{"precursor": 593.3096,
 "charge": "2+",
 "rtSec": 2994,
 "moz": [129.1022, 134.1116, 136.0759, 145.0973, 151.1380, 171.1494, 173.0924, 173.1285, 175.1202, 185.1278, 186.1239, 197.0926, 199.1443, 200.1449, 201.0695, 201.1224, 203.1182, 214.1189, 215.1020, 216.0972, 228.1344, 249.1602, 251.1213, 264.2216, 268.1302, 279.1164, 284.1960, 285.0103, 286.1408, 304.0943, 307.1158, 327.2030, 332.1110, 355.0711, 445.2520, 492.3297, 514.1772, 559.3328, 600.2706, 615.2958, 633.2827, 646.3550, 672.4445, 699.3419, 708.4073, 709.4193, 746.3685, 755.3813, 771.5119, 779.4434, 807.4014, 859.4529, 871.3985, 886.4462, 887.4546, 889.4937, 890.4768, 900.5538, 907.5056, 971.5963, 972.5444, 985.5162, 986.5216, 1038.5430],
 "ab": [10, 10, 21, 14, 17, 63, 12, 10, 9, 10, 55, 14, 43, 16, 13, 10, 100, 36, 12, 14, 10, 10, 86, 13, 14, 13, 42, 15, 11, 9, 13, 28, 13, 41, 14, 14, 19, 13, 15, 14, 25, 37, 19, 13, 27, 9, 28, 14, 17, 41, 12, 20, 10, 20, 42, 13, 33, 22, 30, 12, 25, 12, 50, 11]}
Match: FMQASEDLLK(+4), 99%
Modifications: a SILAC label on K10 | Calculated mass: 1184.6049 Da | Precursor mass error: -0.2 ppm | Intensity explained: 23% | Backbone bonds with an ion: 7 of 9 | Measured neutral mass: 1184.605 Da | Order taken from the database: S5-E6, D7-L8
Fragment ions:
mz,ion
134.1116,y1-NH3
151.1380,y1
251.1213,a2
264.2216,y2
279.1164,b2
332.1110,internal SED
445.2520,y8-H2O 2+
492.3297,y4
708.4073,y6
779.4434,y7
889.4937,y8-H2O
890.4768,y8-NH3
907.5056,y8
1038.5430,y9

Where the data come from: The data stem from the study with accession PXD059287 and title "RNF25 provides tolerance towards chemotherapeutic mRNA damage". Taxon: Homo sapiens. Sample conditions: strain: HAP1; material: cells; dose: 5 µM; time: 4 hours; extract: diGly (ubiquitin remnant) peptide enrichment. Digested with trypsin. Measured on Q Exactive Plus (HCD).